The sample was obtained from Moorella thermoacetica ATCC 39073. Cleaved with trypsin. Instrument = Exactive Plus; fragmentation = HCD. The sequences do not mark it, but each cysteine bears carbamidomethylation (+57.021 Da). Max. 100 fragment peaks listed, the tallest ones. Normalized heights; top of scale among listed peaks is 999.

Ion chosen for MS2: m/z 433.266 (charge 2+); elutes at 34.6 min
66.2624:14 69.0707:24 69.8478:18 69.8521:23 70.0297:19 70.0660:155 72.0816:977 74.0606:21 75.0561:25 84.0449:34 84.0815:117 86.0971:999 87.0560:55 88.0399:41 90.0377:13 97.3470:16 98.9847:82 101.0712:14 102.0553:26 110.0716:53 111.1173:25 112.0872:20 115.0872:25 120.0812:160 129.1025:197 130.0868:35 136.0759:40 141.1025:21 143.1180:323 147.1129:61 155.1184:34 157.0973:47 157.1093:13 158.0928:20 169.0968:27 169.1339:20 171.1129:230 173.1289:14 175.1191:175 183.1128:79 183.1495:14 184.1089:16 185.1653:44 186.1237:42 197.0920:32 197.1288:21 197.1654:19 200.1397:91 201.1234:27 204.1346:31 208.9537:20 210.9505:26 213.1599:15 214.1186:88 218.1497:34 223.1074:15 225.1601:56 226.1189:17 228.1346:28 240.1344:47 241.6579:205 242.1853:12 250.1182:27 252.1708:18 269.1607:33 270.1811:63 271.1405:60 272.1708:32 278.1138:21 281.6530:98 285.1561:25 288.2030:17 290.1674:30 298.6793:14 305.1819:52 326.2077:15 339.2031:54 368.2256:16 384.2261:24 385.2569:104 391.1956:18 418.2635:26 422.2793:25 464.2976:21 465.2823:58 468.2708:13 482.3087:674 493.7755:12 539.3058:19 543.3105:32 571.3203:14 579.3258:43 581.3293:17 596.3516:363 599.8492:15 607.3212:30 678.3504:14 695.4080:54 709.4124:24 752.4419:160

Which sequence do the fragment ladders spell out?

For the precursor at m/z 433.266 in charge state 2+, the neutral mass is 864.517 Da.

y series, read from the C-terminus, beginning at water plus a proton (19.018):
y1 175.1191: +156.1013 = R
y2 288.2030: +113.0839 = L/I
y3 385.2569: +97.0539 = P
y4 482.3087: +97.0518 = P
y5 596.3516: +114.0429 = N
y 752.4419: +156.0903 = possibly R, or G + V
Last y ion to whole peptide (MH+): 113.08 = L/I

From the N-terminus, the b series, with one proton (1.007) as its origin:
b2 171.1129: +170.1056 = possibly A + V, or G + L/I
b3 270.1811: +99.0682 = V
b4 384.2261: +114.0450 = N

b 171.1129 plus y 752.4419 differs from the neutral mass plus two protons by 57.02 = G

LGVNPPIR, calculated mass 864.518 Da, is the peptide that was matched. Caveat: nothing in these steps tells L from I.

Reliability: 0.99
Matched peaks: {"86.10": "imm L/I", "72.08": "imm V", "482.31": "y4", "596.35": "y5", "143.12": "a2", "171.11": "b2", "241.66": "y4++", "129.10": "int(GV-CO)", "175.12": "y1", "752.44": "y7", "70.07": "imm P", "385.26": "y3", "214.12": "int(VN)", "270.18": "b3", "271.14": "int(GVN)", "465.28": "y4-NH3", "87.06": "imm N", "157.10": "int(GV)", "579.33": "y5-NH3", "186.12": "int(VN-CO)", "290.17": "y5-NH3++", "384.23": "b4", "464.30": "y4-H2O", "158.09": "y1-NH3", "112.09": "imm R-NH3", "252.17": "b3-H2O", "288.20": "y2", "368.23": "y3-NH3", "298.68": "y5++", "157.11": "y1-H2O", "242.19": "a3"}